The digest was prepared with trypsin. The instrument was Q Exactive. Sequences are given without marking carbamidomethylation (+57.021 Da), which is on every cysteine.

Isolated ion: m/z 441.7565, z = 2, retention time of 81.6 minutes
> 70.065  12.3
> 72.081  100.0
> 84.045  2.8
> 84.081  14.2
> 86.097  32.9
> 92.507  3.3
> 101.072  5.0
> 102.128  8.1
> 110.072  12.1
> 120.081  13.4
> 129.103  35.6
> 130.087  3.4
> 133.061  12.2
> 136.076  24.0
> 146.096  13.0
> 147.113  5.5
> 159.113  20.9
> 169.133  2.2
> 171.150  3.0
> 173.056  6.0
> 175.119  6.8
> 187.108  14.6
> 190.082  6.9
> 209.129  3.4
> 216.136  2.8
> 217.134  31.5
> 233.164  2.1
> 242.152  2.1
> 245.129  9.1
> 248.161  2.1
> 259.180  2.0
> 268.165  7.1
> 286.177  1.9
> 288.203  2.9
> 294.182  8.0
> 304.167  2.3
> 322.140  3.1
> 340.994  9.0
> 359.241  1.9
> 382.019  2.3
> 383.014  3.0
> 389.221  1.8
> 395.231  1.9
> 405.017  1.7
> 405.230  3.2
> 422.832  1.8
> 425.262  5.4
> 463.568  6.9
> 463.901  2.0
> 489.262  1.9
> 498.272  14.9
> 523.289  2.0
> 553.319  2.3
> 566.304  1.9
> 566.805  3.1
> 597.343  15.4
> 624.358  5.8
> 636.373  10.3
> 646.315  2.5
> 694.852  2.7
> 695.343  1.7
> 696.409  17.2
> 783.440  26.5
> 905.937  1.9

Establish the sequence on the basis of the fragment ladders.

With a charge of 2+, the precursor at m/z 441.7565 amounts to 881.498 Da as a neutral molecule.

The y ladder begins at 19.018 (water plus a proton) and is read from the C-terminus:
y1 147.113: +128.095 = K
y2 294.182: +147.069 = F
y4 498.272: +204.090 = a gap that could be F + G
y5 597.343: +99.071 = V
y6 696.409: +99.066 = V
y7 783.440: +87.031 = S
MH+ - last y ion: 99.07 = V

b series read N-terminus first; origin at a proton (1.007):
b2 187.108: +186.101 = a gap that could be S + V
b3 286.177: +99.069 = V

These singly charged ions give only part of the sequence: VSVV[gap 204.090]FK.

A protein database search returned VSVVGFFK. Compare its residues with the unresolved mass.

GF accounts for the 204.090 gap (calc. 204.090).
Total: 881.501 Da calculated, 881.498 Da from the precursor.

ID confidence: 0.99
Peaks accounted for: y(1) = 147.113, y(2) = 294.182, y(4) = 498.272, y(5) = 597.343, y(6) = 696.409, y(7) = 783.440, b(2) = 187.108, b(3) = 286.177, y(1)-H2O = 129.103, y(1)-NH3 = 130.087, b(3)-H2O = 268.165, a(2) = 159.113, VGF internal = 304.167, imm(V) = 72.081, imm(K-NH3) = 84.081, imm(F) = 120.081